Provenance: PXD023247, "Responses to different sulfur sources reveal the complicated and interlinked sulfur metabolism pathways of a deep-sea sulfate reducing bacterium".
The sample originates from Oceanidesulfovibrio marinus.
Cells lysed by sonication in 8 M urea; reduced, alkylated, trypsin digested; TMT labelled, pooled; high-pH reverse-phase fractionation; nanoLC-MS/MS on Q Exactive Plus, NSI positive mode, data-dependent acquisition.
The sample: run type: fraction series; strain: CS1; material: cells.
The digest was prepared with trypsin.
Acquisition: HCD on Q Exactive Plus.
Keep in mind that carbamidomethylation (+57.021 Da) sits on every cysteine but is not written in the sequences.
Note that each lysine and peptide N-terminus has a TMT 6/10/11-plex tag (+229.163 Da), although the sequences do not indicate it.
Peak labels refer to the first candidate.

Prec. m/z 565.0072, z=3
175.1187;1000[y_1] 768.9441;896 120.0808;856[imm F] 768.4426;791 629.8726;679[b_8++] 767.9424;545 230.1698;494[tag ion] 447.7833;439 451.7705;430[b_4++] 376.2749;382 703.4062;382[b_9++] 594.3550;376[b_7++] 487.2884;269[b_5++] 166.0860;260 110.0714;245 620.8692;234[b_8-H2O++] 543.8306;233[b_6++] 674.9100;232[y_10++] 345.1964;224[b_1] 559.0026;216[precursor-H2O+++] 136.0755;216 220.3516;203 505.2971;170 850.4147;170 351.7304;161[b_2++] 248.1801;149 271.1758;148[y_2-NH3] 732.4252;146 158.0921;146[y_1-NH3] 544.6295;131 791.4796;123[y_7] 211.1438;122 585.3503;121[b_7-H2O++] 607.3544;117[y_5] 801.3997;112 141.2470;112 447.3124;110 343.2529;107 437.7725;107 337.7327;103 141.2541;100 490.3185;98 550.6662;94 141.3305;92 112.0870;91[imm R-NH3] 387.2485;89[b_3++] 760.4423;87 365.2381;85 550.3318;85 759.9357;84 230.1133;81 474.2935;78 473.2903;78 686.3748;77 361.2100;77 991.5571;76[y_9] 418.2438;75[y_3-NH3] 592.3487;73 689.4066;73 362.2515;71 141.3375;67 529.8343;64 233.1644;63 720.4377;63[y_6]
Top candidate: DKAEALTAFLR [very high]
Mods: only the fixed ones
Elemental formula: C71[13C]8H131N17[15N]2O21
Calculated monoisotopic mass: 1691.9976 Da
Mass error: +1.3 ppm
Intensity explained: 49%
Bond coverage: 10 of 10
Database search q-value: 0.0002